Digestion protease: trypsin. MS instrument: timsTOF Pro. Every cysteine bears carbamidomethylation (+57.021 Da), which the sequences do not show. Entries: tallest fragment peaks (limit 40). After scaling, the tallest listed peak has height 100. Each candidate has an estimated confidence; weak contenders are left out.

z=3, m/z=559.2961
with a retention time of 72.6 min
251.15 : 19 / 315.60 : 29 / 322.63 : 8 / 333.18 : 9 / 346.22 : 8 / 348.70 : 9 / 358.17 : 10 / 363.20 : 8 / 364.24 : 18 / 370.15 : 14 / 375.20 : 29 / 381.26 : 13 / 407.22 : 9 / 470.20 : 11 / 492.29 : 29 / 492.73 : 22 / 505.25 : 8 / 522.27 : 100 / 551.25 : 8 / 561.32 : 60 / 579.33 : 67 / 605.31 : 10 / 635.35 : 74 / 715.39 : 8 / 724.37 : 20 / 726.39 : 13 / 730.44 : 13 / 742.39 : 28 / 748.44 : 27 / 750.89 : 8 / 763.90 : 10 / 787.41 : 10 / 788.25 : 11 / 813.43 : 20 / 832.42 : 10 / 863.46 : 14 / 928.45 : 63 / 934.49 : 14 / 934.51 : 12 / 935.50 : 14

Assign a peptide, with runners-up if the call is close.
HLLQSYADLIFNNK, probability 99%

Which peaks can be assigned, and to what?
- b2, 251.15
- b3-H2O, 346.22
- y3-NH3, 358.17
- b3, 364.24
- y3, 375.20
- b7²⁺, 407.22
- b4, 492.29
- y4-NH3, 505.25
- y4, 522.27
- b5-H2O, 561.32
- b5, 579.33
- y5, 635.35
- b6-H2O, 724.37
- b6, 742.39
- y6, 748.44
- b7, 813.43
- y7, 863.46
- b8, 928.45
- y8, 934.49

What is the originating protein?
Spectrin beta chain (EDS130_LOCUS23648, A0A814U5V8, Adineta ricciae), residues 1563 to 1576; it is shared, with other genes numbering 1.

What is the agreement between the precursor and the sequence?
Error -3.9 ppm vs. calculated m/z 559.2983.